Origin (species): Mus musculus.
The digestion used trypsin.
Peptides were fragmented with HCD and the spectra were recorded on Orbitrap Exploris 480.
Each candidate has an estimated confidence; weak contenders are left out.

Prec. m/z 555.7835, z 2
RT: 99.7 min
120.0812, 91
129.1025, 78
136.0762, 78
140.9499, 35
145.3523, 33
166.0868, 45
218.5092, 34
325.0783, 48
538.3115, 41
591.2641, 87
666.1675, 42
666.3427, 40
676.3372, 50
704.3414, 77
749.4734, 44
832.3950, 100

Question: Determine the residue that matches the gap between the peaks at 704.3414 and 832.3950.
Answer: Difference 128.0536, in line with glutamine (Q) (residue mass 128.0586).

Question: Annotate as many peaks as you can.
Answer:
  166.0868 y1
  591.2641 b5
  704.3414 b6
  832.3950 b7
  120.0812 Imm-F

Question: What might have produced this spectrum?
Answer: SRESMIQLF (prob. 99%)

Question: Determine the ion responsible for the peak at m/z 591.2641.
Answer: The peak at m/z 591.2641 comes from b5, that is, the first 5 residues (SRESM), charge 1+.